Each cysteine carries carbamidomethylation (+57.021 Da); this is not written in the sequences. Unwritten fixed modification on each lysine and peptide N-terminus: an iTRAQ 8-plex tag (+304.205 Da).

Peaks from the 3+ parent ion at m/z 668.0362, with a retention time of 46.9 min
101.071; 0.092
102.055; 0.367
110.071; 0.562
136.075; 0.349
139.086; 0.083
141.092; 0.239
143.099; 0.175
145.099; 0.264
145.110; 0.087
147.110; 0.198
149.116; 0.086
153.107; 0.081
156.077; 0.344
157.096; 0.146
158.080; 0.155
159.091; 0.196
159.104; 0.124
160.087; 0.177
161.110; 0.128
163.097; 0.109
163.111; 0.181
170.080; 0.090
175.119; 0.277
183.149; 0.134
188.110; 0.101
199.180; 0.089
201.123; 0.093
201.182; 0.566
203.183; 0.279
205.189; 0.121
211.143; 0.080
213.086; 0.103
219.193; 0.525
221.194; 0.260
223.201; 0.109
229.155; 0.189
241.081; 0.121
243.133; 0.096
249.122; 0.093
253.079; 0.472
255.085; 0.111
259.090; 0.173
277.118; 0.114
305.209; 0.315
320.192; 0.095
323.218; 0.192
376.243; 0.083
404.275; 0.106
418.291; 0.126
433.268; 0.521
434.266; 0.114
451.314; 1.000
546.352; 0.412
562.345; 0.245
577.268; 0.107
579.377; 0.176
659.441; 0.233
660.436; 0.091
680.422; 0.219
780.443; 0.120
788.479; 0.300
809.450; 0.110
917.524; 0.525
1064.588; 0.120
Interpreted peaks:
immonium Q 101.071
immonium E 102.055
intact tag 305.209
b1 433.268
y1 451.314
b2 546.352
y2-NH3 562.345
y2 579.377
b3 659.441
y3 680.422
b4 788.479
b5 917.524
b6 1064.588
Hits:
1. QILEEFEETQK: firm, 99%
Modifications: only the fixed ones; Calculated mass: 2001.0880 Da; Share of listed intensity explained: 33%; Bonds covered: 9 of 10; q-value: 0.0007; From protein: long-chain-fatty-acid--CoA ligase (C7M84_021341, A0A3R7PWQ1); Species: Penaeus vannamei; Neutral mass: 2001.087 Da; Residues whose order the peaks leave open: none

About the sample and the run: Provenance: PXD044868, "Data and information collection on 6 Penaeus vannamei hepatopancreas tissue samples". Sample: Penaeus vannamei. Sample conditions: material: hepatopancreas; treatment: white spot syndrome virus infection; time: 12 h post infection. Cleaved with trypsin. Spectrometer: Q Exactive HF.